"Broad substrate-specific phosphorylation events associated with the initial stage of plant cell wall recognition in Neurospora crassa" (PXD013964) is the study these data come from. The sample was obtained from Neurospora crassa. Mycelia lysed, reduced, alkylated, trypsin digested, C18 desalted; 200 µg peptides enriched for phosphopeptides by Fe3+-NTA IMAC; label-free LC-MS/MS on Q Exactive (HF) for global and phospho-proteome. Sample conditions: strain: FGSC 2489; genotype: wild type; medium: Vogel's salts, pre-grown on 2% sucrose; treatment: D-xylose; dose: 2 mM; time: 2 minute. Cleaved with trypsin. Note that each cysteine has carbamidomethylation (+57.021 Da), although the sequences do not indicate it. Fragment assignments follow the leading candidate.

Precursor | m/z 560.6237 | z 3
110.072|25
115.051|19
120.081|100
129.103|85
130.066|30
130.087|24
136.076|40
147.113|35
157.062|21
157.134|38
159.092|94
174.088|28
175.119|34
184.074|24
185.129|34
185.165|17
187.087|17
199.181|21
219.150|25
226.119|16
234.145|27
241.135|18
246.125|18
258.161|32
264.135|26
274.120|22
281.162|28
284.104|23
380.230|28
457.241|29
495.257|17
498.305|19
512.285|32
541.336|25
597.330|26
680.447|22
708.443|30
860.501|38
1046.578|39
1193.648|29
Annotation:
120.081 → F immonium
129.103 → y1-H2O
130.087 → y1-NH3
136.076 → Y immonium
147.113 → y1
159.092 → W immonium
174.088 → a2
184.074 → b2-H2O
234.145 → y2
246.125 → int. SW-CO
274.120 → int. SW
541.336 → y5
597.330 → y9 2+
860.501 → y7
1046.578 → y8
1193.648 → y9
Proposed peptide: NSWVFWYRPPISK
Confidence: highly likely, 90%
Other contenders: none in contention
Modifications: none
Elemental formula: C83H114N20O18
Calculated monoisotopic mass: 1678.8620 Da
Protein's organism: Neurospora crassa
Observed mass: 1678.849 Da
Residues the ladder does not order: N1-V4, Y7-R8, P9-I11